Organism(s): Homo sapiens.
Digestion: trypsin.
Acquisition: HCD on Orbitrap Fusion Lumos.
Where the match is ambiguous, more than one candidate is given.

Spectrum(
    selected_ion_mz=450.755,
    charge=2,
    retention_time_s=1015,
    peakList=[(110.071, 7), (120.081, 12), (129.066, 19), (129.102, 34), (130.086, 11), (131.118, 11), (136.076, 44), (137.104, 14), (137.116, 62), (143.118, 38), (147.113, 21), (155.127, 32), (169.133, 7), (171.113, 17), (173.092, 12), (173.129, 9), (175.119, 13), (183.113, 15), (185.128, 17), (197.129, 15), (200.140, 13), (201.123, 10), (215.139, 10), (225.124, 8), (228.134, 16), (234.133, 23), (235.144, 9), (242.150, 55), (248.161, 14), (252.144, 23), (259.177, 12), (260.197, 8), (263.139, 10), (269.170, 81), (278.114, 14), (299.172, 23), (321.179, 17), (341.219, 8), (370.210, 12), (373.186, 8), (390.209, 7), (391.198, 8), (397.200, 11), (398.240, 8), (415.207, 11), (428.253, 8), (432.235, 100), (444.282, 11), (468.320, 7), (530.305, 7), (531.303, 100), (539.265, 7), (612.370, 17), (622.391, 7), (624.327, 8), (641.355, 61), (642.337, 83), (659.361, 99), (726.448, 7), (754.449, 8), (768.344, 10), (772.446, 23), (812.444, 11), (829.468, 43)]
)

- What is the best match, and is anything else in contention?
  1) AGLQVYNK[Label:13C(6)15N(2)] 99%

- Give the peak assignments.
  b2 (129.07); imm(Y) (136.08); y1-H2O (137.12); int. GL-CO (143.12); y1 (155.13); int. GL (171.11); int. QV-CO (200.14); int. QV (228.13); int. VY-CO (235.14); b3 (242.15); y2-NH3 (252.14); int. VY (263.14); y2 (269.17); int. YN (278.11); int. GLQ (299.17); int. LQV (341.22); b4 (370.21); int. QVY (391.20); int. GLQV (398.24); y3-NH3 (415.21); y3 (432.24); y4 (531.30); y5-NH3 (642.34); y5 (659.36); y6 (772.45); y7-NH3 (812.44); y7 (829.47)